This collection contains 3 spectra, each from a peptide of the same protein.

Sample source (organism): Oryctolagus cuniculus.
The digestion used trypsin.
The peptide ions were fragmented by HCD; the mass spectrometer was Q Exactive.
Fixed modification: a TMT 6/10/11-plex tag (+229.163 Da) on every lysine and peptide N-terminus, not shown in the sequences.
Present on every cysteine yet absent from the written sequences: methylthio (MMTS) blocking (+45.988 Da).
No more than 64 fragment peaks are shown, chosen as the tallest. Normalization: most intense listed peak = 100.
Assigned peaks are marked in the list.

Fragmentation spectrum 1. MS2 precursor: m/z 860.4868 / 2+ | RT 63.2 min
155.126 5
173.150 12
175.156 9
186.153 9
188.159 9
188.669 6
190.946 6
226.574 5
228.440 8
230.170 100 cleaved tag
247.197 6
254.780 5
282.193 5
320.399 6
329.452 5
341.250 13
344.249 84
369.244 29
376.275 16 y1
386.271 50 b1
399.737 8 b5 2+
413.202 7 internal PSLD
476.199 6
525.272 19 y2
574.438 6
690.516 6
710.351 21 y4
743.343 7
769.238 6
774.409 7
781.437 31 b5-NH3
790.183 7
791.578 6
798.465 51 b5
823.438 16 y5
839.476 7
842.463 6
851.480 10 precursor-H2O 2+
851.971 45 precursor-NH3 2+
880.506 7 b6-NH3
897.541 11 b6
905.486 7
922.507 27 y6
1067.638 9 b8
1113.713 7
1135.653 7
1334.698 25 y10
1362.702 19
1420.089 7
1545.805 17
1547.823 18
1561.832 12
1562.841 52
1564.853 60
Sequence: RPSLDVIGQCK
Estimated confidence: confident

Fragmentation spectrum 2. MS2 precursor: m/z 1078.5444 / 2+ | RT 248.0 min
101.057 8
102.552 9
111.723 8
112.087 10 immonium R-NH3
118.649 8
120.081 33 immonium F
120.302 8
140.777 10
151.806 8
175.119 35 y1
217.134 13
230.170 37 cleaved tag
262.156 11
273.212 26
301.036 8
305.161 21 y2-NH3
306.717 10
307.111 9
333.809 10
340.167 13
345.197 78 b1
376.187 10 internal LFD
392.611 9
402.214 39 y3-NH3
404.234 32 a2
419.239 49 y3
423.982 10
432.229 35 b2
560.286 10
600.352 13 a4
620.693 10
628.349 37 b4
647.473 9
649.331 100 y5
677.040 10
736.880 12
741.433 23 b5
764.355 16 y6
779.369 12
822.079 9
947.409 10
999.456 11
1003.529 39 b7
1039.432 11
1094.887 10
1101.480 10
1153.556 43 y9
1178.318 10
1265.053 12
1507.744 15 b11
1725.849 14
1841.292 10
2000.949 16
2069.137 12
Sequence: DSPVLFDFIEDTEPFR
Estimated confidence: confident

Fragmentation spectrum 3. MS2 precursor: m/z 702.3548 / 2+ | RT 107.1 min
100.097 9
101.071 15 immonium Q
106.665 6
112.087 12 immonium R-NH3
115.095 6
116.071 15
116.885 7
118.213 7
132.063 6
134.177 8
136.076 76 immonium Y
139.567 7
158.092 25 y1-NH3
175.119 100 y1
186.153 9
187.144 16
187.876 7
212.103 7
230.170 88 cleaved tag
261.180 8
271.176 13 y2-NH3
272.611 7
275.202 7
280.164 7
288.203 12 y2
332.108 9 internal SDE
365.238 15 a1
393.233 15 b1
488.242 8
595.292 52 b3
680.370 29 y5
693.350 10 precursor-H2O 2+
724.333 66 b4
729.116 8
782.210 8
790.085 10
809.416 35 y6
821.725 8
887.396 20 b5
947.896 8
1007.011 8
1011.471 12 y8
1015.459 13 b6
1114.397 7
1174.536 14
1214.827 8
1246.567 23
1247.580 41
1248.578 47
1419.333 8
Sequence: YSDEYQTLR
Estimated confidence: confident

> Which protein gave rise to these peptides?
Histidine-rich glycoprotein (HRG, Q28640).

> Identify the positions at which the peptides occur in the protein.
RPSLDVIGQCK (86-96), YSDEYQTLR (102-110), DSPVLFDFIEDTEPFR (130-145).

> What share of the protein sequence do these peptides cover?
36/526 residues (7%).